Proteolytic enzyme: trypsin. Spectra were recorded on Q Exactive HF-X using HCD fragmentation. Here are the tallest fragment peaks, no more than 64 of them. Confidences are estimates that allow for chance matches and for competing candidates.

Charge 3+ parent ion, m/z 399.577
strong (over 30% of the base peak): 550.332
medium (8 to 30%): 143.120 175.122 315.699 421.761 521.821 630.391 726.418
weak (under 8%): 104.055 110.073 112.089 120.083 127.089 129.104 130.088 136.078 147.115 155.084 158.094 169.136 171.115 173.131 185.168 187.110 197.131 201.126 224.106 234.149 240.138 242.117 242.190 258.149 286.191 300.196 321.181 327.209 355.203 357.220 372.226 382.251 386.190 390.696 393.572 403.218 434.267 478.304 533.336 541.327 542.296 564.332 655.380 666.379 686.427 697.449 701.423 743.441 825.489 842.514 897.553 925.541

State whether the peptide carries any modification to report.
No modifications to list.

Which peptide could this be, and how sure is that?
1. PGSIVAIRPMR, confident

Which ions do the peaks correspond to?
immonium M 104.055, immonium R-17 112.089, a2 127.089, int(VA-28) 143.120, b2 155.084, y1-17 158.094, int(VA) 171.115, int(SI-28) 173.131, y1 175.122, int(SI) 201.126, b3-18 224.106, int(GSI-18) 240.138, b3 242.117, int(GSI) 258.149, int(SIV) 300.196, a4 327.209, b4 355.203, int(GSIV) 357.220, y6(2+) 372.226, y3-17 386.190, precursor-18(3+) 393.572, y3 403.218, y7(2+) 421.761, y8(2+) 478.304, y9(2+) 521.821, y10-18(2+) 541.327, y4-17 542.296, y10(2+) 550.332, y5-17 655.380, y6-17 726.418, y6 743.441, y7-17 825.489, y7 842.514